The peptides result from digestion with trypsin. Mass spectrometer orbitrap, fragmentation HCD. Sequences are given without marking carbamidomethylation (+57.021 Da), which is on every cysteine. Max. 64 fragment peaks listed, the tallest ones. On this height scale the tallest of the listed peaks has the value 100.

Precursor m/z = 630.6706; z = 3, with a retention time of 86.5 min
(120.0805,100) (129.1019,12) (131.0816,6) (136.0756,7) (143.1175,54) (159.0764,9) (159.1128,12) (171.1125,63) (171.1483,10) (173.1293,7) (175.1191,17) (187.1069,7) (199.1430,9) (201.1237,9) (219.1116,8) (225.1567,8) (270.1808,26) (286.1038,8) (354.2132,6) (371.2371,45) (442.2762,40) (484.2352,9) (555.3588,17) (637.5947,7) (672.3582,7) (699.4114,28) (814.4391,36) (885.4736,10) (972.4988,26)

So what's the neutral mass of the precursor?
Taking the proton mass 1.00728 off the m/z and then multiplying by 3 gives 1888.990 Da.

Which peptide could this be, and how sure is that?
AVVVTDSVFSADGSLAPVR (prob. 0.99)

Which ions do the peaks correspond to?
imm. F	120.0805
int SA-CO	131.0816
a2	143.1175
int SA	159.0764
int SV-CO	159.1128
b2	171.1125
int VV-CO	171.1483
int VT-CO	173.1293
y1	175.1191
int SV	187.1069
int VV	199.1430
int VT	201.1237
b3	270.1808
y3-NH3	354.2132
y3	371.2371
y4	442.2762
y5	555.3588
b7	672.3582
y7	699.4114
y8	814.4391
y9	885.4736
y10	972.4988

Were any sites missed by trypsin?
No missed cleavages.

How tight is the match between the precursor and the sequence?
With a calculated m/z of 630.6704, the error comes to +0.3 ppm.

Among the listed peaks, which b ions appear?
b2, b3 and b7.

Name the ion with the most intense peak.
The ion imm. F gives the peak at m/z 120.0805; it corresponds to the immonium ion of phenylalanine.